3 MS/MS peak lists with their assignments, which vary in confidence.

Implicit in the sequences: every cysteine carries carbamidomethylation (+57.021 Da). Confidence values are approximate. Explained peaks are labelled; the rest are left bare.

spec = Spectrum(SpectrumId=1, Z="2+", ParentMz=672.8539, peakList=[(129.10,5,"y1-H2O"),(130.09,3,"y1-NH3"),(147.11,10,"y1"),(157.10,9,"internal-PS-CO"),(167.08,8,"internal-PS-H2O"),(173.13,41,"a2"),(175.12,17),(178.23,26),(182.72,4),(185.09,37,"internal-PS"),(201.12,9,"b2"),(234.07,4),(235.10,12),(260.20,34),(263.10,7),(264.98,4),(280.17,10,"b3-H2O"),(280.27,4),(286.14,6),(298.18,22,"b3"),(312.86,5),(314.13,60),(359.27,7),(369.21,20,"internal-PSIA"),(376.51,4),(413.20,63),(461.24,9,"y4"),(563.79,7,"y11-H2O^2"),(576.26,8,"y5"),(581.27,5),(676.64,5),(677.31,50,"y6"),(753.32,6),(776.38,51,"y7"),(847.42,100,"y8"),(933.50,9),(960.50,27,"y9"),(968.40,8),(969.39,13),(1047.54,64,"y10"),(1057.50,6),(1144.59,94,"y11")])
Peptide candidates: {"SIPSIAVTDENAK": "99%"}
Cleavages seen: 9 of 12; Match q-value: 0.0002; Observed mass: 1343.693 Da

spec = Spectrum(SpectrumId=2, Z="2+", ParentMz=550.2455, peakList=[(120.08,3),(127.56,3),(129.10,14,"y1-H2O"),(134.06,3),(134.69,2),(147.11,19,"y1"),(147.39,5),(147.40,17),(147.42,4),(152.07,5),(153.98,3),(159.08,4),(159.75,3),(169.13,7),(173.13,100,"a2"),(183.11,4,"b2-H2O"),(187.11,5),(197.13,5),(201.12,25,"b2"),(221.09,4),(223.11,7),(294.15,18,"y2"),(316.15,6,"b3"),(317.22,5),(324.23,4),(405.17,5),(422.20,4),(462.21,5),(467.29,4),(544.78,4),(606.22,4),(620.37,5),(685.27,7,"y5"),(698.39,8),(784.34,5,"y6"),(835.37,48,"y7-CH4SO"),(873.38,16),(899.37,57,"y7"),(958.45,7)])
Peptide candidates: {"TVDVEMMM(ox)K": "80%", "TVDVEM(ox)MMK": "10%", "TVDVEMM(ox)MK": "5%"}
Localization is not certain.
Observed mass: 1098.476 Da

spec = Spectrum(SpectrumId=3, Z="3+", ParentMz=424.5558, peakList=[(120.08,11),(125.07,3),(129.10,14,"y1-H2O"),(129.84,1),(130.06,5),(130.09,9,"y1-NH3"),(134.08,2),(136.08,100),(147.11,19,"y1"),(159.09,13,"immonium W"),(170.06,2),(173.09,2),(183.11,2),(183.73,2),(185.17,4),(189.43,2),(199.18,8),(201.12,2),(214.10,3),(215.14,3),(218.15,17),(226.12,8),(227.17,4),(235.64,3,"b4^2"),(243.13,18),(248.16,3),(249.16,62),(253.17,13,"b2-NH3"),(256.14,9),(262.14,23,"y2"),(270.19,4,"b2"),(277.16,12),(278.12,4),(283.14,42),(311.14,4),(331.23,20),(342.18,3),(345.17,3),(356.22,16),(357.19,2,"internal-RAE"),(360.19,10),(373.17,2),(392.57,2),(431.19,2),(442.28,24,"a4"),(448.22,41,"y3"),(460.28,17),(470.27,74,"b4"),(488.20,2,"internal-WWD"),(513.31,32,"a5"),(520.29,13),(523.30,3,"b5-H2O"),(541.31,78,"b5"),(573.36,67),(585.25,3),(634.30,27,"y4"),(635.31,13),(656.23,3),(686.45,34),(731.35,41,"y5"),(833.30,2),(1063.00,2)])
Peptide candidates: {"IRAEAPWWDK": "99%"}
Cleavages seen: 7 of 9; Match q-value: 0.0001; Observed mass: 1270.646 Da

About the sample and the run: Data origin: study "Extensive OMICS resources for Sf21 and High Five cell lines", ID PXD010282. Species listed for the study: Spodoptera frugiperda and Trichoplusia ni. Digest: trypsin. Note that fragments of known charge are reported as if singly charged.